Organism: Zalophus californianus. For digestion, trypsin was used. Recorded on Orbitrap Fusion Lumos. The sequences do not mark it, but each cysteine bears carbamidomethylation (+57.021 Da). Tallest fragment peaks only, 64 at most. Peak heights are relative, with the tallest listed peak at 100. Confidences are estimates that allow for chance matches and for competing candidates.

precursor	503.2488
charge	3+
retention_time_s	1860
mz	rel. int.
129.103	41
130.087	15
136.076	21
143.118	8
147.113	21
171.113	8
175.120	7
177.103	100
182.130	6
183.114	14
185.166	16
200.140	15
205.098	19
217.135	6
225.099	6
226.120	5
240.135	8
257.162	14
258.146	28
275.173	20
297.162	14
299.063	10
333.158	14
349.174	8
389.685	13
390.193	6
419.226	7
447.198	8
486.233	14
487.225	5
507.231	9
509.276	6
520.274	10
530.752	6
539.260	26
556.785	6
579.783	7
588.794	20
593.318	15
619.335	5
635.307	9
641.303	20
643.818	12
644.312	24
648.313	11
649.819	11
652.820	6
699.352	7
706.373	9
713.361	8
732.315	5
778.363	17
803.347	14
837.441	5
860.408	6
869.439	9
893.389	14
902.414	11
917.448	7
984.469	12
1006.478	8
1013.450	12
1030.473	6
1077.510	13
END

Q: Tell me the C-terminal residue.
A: Lysine, K.

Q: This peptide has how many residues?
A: Residue count: 14.

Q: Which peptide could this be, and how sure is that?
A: KGANGYGFNLHSDK, 0.99

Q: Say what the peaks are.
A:
147.11 y1
349.17 y3
486.23 y4
713.36 y6
917.45 y8
257.16 b3
648.31 b7
129.10 y1-18
130.09 y1-17
240.14 b3-17
177.10 b4-18^2
778.36 b8-17
389.69 b8-17^2
136.08 immonium Y
Probably mixed in: GFQVALDHHNDQK (3+, m/z 503.58): b2 205.10, y2 275.17, b3 333.16, y5 641.30, y7 893.39, y8 1006.48, y9 1077.51